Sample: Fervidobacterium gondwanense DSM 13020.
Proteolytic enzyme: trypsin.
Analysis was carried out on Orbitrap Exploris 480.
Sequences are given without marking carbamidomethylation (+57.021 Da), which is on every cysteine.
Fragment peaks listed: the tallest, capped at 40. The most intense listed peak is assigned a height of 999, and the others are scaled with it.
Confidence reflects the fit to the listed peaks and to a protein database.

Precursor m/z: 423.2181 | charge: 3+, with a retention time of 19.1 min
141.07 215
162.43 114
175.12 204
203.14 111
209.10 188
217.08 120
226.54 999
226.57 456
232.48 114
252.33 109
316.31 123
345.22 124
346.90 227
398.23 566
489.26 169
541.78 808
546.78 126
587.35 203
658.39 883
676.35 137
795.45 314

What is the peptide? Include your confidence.
GGASEAHAELVAR
Chance of being right: 0.99

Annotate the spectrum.
175.12 → y(1)
345.22 → y(3)
587.35 → y(5)
658.39 → y(6)
795.45 → y(7)
398.23 → y(7)²⁺
541.78 → y(10)²⁺
489.26 → y(9)-H2O²⁺
209.10 → internal AH
217.08 → internal SE

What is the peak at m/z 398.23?
The signal at m/z 398.23 corresponds to y(7)²⁺, namely the last 7 residues (HAELVAR), charge 2+.